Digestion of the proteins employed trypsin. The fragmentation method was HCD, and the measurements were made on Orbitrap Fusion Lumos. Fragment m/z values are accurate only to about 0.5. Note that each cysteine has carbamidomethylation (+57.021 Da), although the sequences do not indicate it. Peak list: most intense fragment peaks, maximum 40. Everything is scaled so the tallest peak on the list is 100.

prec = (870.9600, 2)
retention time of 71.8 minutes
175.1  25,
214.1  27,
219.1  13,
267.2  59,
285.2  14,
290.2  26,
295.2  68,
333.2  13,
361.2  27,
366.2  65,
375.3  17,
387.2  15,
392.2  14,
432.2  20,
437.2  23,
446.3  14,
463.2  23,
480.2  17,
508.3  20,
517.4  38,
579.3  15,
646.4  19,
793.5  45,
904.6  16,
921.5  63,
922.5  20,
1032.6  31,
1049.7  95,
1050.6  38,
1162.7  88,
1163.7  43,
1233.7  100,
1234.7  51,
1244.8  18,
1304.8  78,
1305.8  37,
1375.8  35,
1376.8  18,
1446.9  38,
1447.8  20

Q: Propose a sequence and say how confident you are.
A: FFAAAALQQFEAASIR
Est. probability: 0.99

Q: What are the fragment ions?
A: 175.1 y1; 267.2 a2; 295.2 b2; 366.2 b3; 375.3 y3; 437.2 b4; 446.3 y4; 480.2 a5; 508.3 b5; 517.4 y5; 579.3 b6; 646.4 y6; 793.5 y7; 904.6 y8-NH3; 921.5 y8; 922.5 y8 13C; 1032.6 y9-NH3; 1049.7 y9; 1050.6 y9 13C; 1162.7 y10; 1163.7 y10 13C; 1233.7 y11; 1234.7 y11 13C; 1304.8 y12; 1305.8 y12 13C; 1375.8 y13; 1376.8 y13 13C; 1446.9 y14; 1447.8 y14 13C